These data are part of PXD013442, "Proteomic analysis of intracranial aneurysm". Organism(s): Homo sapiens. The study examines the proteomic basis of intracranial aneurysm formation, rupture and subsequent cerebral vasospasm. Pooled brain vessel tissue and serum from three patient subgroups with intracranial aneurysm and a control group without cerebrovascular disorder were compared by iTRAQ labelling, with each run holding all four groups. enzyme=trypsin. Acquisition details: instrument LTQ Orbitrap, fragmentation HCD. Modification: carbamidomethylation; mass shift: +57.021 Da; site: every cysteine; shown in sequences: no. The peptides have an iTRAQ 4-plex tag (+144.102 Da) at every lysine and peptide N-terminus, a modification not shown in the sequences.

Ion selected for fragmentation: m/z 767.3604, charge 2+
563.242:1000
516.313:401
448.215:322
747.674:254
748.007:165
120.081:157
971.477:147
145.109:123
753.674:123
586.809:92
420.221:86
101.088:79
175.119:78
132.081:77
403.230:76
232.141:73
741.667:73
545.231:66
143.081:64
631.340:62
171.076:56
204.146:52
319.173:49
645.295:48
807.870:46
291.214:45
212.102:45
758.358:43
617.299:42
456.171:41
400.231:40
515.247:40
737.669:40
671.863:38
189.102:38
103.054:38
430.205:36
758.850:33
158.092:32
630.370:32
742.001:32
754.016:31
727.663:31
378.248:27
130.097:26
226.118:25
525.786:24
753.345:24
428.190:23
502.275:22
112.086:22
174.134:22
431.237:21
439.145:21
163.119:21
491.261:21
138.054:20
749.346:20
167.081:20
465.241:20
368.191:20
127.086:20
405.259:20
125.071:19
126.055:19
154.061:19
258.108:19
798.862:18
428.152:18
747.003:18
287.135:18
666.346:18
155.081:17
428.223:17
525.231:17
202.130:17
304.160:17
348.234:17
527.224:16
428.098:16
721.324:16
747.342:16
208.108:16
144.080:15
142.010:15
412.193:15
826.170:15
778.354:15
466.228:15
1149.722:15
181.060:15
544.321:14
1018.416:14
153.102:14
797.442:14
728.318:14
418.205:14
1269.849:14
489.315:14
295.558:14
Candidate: SSEDPNEDIVER
Reliability: 99%
Mods: only the fixed ones; Elemental formula: C59[13C]3H100N17[15N]O27; Calculated monoisotopic mass: 1532.7076 Da; From protein: Immunoglobulin J chain (JCHAIN, P01591); Protein's organism: Homo sapiens
Fragment annotation:
Imm-R-NH3	112.086
cleaved tag	145.109
y(1)-NH3	158.092
y(1)	175.119
a(1)	204.146
PN internal	212.102
b(1)	232.141
y(2)-NH3	287.135
y(2)	304.160
b(2)	319.173
y(3)	403.230
a(3)	420.221
b(3)-H2O	430.205
b(3)	448.215
EDPN internal	456.171
y(4)	516.313
b(4)-H2O	545.231
b(4)	563.242
y(5)	631.340
precursor-H2O++	758.358
precursor-NH3++	758.850
y(8)	971.477
b(8)	1018.416